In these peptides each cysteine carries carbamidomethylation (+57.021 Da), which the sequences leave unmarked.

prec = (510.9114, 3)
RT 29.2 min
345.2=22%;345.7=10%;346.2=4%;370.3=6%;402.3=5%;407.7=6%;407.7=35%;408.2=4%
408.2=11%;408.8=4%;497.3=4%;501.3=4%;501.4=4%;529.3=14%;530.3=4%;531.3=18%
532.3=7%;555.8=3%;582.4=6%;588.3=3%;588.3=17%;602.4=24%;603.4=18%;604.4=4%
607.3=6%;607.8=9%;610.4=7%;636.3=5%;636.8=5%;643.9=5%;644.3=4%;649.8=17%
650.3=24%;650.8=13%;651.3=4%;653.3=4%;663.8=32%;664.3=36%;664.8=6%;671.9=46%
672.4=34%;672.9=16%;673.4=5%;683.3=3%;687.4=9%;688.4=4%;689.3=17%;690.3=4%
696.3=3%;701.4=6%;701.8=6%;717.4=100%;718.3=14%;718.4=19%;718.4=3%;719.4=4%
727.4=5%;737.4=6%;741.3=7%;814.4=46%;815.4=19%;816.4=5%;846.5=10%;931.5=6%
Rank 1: GMARDWPDARGIW
Reliability: high, 99%
Other candidates: nothing close
Modifications: none
Formula: C68H99N21O18S
Mass error: -4.8 ppm
Share of listed intensity explained: 39%
Cleavages seen: 6 of 12
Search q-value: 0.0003
Precursor neutral mass: 1529.712 Da
Termini: one end was not made by the enzyme
Assignments:
y7^2+ or b7^2+: 407.7
b5 or y4: 531.3
y5: 602.4
b11^2+: 607.3
y10^2+: 636.3
b12^2+: 663.8
y11^2+: 671.9
y6 or b6: 717.4
y12^2+: 737.4
y7 or b7: 814.4

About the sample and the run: The sample under study is from Homo sapiens. The sample: material: neural retina; clinical group: healthy (no visual impairment). Digestion of the proteins employed chymotrypsin. Tandem mass spectra were obtained on timsTOF Pro 2. Fragment tolerance: 0.5 m/z.